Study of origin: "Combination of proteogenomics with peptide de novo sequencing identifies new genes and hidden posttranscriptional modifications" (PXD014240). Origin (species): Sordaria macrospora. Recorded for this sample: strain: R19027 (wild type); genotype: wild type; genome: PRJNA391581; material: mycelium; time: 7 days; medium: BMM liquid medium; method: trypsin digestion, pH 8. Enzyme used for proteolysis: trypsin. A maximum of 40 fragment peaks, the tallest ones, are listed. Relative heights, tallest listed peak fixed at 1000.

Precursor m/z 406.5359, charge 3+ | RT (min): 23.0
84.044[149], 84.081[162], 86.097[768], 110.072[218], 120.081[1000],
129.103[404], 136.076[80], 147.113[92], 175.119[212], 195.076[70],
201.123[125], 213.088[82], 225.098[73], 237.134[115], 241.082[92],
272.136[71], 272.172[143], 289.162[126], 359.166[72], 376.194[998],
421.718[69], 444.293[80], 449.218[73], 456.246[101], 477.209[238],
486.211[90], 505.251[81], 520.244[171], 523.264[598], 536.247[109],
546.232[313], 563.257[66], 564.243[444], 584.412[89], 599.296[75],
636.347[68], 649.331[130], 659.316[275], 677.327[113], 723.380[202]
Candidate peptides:
* EEVHSLFSNR (0.99)
Mods: none
Matched intensity: 69%
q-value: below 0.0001
Protein's organism: Sordaria macrospora
Observed mass: 1216.586 Da
Peak assignments: 84.044 Imm-E-H2O, 86.097 Imm-L/I, 110.072 Imm-H, 120.081 Imm-F, 175.119 y1, 201.123 int. SL, 225.098 int. HS, 237.134 int. VH, 241.082 b2-H2O, 272.136 y2-NH3, 289.162 y2, 359.166 y3-NH3, 376.194 y3, 421.718 y7-H2O^2, 477.209 b4-H2O, 505.251 y4-H2O, 523.264 y4, 564.243 b5-H2O, 636.347 y5, 677.327 b6-H2O, 723.380 y6